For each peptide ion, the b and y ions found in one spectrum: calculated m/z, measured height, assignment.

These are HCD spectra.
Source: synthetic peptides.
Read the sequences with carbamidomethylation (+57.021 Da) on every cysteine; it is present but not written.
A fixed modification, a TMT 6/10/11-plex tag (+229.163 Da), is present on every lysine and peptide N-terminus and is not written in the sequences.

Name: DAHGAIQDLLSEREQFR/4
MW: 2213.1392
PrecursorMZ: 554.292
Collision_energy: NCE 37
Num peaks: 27
175.119 18 y1+
277.150 86 b3++
305.661 100 b4++
322.187 3 y2+
341.180 39 b5++
345.197 32 b1+
368.198 9 y5++
397.722 4 b6++
416.234 56 b2+
432.720 2 y6++
450.246 8 y3+
461.751 2 b7++
476.236 8 y7++
519.264 10 b8++
532.778 6 y8++
553.293 8 b3+
579.289 7 y4+
589.320 39 y9++
610.315 14 b4+
646.833 16 y10++
681.352 15 b5+
710.863 21 y11++
735.390 2 y5+
767.405 13 y12++
794.436 3 b6+
802.923 5 y13++
831.434 13 y14++

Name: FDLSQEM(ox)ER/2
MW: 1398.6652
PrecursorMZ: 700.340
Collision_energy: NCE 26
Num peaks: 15
304.162 8 y2+
377.239 24 b1+
451.197 15 y3+
492.266 100 b2+
580.240 4 y4+
605.350 22 b3+
692.382 21 b4+
708.298 3 y5+
795.330 9 y6+
820.440 23 b5+
908.414 42 y7+
949.483 46 b6+
1023.441 13 y8+
1096.518 8 b7+
1225.561 15 b8+

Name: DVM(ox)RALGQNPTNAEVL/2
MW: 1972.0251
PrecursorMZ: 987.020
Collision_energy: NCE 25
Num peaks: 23
132.102 1 y1+
231.170 3 y2+
345.197 12 b1+
444.266 2 b2+
591.301 1 b3+
615.827 6 b9++
664.353 3 b10++
714.877 5 b11++
743.393 12 y7+
747.402 2 b4+
771.898 19 b12++
807.417 23 b13++
818.439 2 b5+
857.436 4 y8+
871.938 97 b14++
921.472 100 b15++
931.523 8 b6+
1042.516 2 y10+
1116.603 4 b8+
1155.600 1 y11+
1230.646 10 b9+
1428.747 1 b11+
1628.842 2 y15+

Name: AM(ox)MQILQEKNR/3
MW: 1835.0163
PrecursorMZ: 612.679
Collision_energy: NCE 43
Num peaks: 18
175.119 95 y1+
289.162 20 y2+
301.207 100 b1+
323.714 29 y3++
448.243 45 b2+
452.264 6 y5++
508.806 15 y6++
565.348 6 y7++
579.283 17 b3+
629.377 30 y8++
646.420 15 y3+
694.898 23 y9++
707.342 26 b4+
775.462 15 y4+
903.521 24 y5+
1016.605 30 y6+
1129.689 15 y7+
1257.748 8 y8+

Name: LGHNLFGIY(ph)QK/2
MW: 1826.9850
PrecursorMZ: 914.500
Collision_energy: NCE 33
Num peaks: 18
343.254 38 b1+
376.276 100 y1+
400.276 34 b2+
504.334 17 y2+
537.335 37 b3+
651.378 50 b4+
743.376 12 y10++
747.364 38 y3+
764.462 37 b5+
911.530 49 b6+
917.469 75 y5+
968.552 13 b7+
1064.538 50 y6+
1081.636 15 b8+
1177.622 19 y7+
1291.665 20 y8+
1452.724 16 b10+
1485.745 17 y10+

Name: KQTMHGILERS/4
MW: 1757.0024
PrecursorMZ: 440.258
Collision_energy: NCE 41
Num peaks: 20
106.050 3 y1+
262.151 12 y2+
294.218 21 b1++
358.247 44 b2++
362.216 2 b5+++
381.223 3 b6+++
391.194 10 y3+
406.225 3 y7++
408.771 100 b3++
474.291 50 b4++
504.278 35 y4+
542.820 6 b5++
571.331 6 b6++
587.428 2 b1+
617.362 9 y5+
674.383 28 y6+
715.487 3 b2+
811.442 4 y7+
816.534 3 b3+
947.575 2 b4+

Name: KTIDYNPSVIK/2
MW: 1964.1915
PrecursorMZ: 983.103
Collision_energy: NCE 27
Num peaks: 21
376.276 87 y1+
489.360 50 y2+
587.428 28 b1+
588.428 15 y3+
688.476 9 b2+
689.393 10 b8++
689.893 4 y10++
738.927 26 b9++
772.513 49 y5+
795.469 21 b10++
801.560 11 b3+
886.556 10 y6+
916.587 100 b4+
1049.619 86 y7+
1079.650 12 b5+
1164.646 7 y8+
1193.693 34 b6+
1277.730 9 y9+
1378.778 17 y10+
1476.846 21 b9+
1589.930 22 b10+

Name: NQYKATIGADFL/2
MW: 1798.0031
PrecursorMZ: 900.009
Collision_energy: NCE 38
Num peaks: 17
279.170 5 y2+
344.213 13 b1+
472.272 12 b2+
582.843 50 b6++
635.335 8 b3+
639.385 20 b7++
667.895 28 b8++
703.414 16 b9++
760.927 100 b10++
834.461 10 b11++
992.593 4 b4+
1063.630 3 b5+
1164.678 6 b6+
1277.762 1 b7+
1327.746 2 y10+
1334.783 2 b8+
1455.804 1 y11+